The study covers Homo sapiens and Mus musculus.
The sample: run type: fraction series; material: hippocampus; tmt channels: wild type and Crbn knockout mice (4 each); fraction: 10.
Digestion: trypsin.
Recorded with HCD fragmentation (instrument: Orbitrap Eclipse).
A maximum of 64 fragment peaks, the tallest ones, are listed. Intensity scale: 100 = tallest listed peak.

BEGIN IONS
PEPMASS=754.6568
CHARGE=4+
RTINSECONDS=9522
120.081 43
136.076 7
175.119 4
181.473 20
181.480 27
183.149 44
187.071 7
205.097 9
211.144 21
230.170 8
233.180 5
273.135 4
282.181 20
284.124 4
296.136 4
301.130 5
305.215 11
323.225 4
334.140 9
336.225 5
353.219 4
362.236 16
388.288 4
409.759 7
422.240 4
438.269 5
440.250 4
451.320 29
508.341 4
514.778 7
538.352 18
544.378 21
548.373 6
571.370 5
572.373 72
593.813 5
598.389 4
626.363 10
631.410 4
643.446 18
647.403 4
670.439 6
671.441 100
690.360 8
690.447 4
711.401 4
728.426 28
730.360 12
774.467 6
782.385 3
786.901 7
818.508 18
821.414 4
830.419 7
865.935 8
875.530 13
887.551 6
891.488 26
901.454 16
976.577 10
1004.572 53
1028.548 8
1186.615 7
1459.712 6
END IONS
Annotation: 451.320 y1 +K[TMTpro]; 538.352 y2 +S; 728.426 y3 +W[Trp->Kynurenin]; 891.488 y4 +Y; 1028.548 y5 +H; 514.778 y5^2; 1186.615 y7 +GT; 593.813 y7^2; 1459.712 y10 +GTD; 730.360 y10^2; 786.901 y11^2 +L; 830.419 y12^2 +S; 865.935 y13^2 +A; 901.454 y14^2 +A; 362.236 b1 +[TMTpro]-G; 572.373 b3 +PL; 671.441 b4 +V; 818.508 b5 +F; 875.530 b6 +G; 1004.572 b7 +E; 711.401 y3-NH3; 821.414 y12-H2O^2; 544.378 a3; 643.446 a4; 976.577 a7; 183.149 int. PL-CO; 187.071 int. GE; 205.097 int. FG; 211.144 int. PL; 273.135 int. HY-CO; 282.181 int. PIA; 284.124 int. GEP; 296.136 int. GTH; 301.130 int. HY; 334.140 int. FGE; 353.219 int. PIAA; 440.250 int. PIAAS; 120.081 imm. F; 136.076 imm. Y; 305.215 whole tag
Top candidate: [TMTpro]-GPLVFGEPIAASLGTDGTHYW[Trp->Kynurenin]SK[TMTpro] - 0.90
Formula: C126[13C]14H213N29[15N]4O40 | Share of listed intensity explained: 81% | Measured neutral mass: 3014.598 Da | Residues whose order the peaks leave open: P2-L3, P8-I9, G14-D16, G17-T18